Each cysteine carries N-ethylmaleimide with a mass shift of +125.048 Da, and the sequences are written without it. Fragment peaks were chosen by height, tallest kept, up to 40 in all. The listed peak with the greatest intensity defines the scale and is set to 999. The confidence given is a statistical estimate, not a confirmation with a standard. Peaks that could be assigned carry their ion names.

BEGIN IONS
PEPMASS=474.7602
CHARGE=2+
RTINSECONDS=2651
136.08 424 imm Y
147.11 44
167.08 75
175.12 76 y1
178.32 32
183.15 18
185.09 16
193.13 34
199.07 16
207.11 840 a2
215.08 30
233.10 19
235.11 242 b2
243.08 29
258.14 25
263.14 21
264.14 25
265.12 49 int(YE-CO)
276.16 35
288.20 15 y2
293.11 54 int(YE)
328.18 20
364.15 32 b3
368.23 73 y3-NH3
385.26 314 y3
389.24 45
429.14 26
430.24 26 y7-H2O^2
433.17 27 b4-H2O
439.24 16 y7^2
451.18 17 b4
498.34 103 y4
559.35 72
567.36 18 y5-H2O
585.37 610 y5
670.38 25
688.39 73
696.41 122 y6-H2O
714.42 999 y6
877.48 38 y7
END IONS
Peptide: AYESLPLR
Posterior probability: 0.99
Other candidates: n/a
Modifications: none
Formula: C43H69N11O13
Calculated monoisotopic mass: 947.5076 Da
Error: -1.9 ppm
Intensity explained: 86%
Bond coverage: 7 of 7
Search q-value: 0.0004

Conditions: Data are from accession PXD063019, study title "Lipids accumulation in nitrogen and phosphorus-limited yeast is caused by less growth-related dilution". The study's record names Yarrowia lipolytica and Rhodotorula toruloides. Recorded for this sample: strain: IFO0880; material: cells; method: label-free data-dependent acquisition, Orbitrap Fusion Lumos. Proteins were proteolysed with trypsin. Fragmentation: HCD.